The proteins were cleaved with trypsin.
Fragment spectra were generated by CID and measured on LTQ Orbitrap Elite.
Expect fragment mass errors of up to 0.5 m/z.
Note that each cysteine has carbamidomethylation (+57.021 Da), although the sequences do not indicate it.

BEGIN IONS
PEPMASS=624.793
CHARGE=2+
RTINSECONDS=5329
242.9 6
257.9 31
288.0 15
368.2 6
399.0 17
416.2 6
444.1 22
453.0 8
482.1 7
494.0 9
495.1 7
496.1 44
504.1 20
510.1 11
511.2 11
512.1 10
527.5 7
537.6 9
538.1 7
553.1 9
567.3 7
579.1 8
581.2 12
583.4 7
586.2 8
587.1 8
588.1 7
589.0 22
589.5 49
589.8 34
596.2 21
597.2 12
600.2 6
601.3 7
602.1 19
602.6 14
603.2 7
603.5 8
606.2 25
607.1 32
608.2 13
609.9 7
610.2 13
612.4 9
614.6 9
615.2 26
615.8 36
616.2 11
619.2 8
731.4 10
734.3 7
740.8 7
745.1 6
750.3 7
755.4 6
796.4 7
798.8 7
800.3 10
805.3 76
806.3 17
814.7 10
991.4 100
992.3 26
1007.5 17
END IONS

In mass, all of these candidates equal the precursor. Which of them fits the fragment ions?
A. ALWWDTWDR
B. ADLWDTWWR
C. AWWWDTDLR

Option C, AWWWDTDLR.

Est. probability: 99%
What each peak is:
b2	257.9
y2	288.0
a3	416.2
b3	444.1
y7++	496.1
y4	504.1
y8++	589.5
y5-H2O	601.3
prec-H2O++	615.8
y5	619.2
b5	745.1
y6	805.3
y6 isotope	806.3
y7	991.4
y7 isotope	992.3